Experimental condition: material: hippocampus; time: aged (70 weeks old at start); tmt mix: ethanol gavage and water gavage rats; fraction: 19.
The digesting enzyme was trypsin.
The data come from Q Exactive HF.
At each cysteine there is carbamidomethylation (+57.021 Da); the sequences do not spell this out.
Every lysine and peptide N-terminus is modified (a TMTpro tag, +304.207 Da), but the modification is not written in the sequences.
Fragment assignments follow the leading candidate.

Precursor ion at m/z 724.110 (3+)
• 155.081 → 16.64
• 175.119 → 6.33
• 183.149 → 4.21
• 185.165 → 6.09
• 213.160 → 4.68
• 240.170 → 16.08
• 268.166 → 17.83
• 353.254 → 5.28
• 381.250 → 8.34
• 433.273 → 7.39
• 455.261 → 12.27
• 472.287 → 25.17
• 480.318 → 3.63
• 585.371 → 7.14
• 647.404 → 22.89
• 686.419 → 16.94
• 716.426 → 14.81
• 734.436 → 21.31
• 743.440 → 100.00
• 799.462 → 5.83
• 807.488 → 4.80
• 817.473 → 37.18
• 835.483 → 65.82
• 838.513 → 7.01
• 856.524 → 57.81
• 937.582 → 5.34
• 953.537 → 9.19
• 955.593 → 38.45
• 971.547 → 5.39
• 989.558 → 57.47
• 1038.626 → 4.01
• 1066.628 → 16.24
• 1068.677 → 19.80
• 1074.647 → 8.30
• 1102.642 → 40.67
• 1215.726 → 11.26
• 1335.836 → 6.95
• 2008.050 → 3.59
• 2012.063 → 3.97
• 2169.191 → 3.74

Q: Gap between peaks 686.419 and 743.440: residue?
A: A gap of 57.021 fits glycine (G), residue mass 57.021.

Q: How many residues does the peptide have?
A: Residue count: 18.

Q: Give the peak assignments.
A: 155.081 is internal PG; 175.119 is y1; 185.165 is internal IV-CO; 213.160 is internal IV; 268.166 is internal PGI; 381.250 is internal PGII; 433.273 is b1; 455.261 is y4-NH3; 472.287 is y4; 480.318 is internal PGIIV; 585.371 is y5; 647.404 is b3; 686.419 is y6; 716.426 is b4-H2O; 734.436 is b4; 743.440 is y7; 807.488 is a5; 817.473 is b5-H2O; 835.483 is b5; 838.513 is y8-H2O; 856.524 is y8; 937.582 is y9-H2O; 955.593 is y9; 971.547 is b7-H2O; 989.558 is b7; 1068.677 is y10; 1074.647 is a8; 1102.642 is b8; 1215.726 is b9; 1335.836 is y13

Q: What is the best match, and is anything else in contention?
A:
1) QTLSTPGIIVLGTIPISR [0.99]

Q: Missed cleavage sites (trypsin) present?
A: No missed sites.